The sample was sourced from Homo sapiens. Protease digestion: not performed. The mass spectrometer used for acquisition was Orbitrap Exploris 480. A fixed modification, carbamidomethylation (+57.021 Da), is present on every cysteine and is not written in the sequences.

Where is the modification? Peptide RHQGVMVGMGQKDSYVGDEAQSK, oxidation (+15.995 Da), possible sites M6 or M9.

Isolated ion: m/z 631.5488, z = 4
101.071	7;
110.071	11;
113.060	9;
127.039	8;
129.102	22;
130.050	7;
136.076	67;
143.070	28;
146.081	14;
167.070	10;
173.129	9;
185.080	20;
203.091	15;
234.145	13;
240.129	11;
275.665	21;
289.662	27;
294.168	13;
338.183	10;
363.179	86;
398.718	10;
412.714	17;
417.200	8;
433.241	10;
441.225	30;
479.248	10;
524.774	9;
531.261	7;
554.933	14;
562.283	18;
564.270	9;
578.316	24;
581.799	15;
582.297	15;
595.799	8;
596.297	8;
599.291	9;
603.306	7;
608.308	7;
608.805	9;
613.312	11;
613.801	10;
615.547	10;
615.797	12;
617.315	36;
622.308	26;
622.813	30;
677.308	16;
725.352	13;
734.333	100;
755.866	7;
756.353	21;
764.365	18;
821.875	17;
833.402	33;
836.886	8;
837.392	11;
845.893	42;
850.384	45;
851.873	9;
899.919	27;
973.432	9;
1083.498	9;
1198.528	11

M6 is the modified position, so the peptide reads RHQGVM[Oxidation]VGMGQKDSYVGDEAQSK. b6^2 at 363.179, b8^2 at 441.225 and y16^2 at 850.384: consistent with M6, not with M9.

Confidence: secure, 99%
Peak annotations: Imm-Q at 101.071 | Imm-H at 110.071 | y1-H2O at 129.102 | Imm-Y at 136.076 | y2 at 234.145 | b4^2 at 240.129 | b5^2 at 289.662 | b2 at 294.168 | b6^2 at 363.179 | b7^2 at 412.714 | y8^2 at 417.200 | y4 at 433.241 | b8^2 at 441.225 | b4 at 479.248 | y5 at 562.283 | b15^3 at 564.270 | b5 at 578.316 | b11^2 at 599.291 | p-CH4SO^4 at 615.547 | p-CH4SO^4 isotope at 615.797 | y6 at 677.308 | b6 at 725.352 | y7 at 734.333 | y14^2 at 756.353 | b14^2 at 764.365 | y15^2 at 821.875 | y8 at 833.402 | b15-H2O^2 at 836.886 | b15-H2O^2 isotope at 837.392 | b15^2 at 845.893 | y16^2 at 850.384 | y17^2 at 899.919 | y18^2 at 973.432 | y10 at 1083.498 | y11 at 1198.528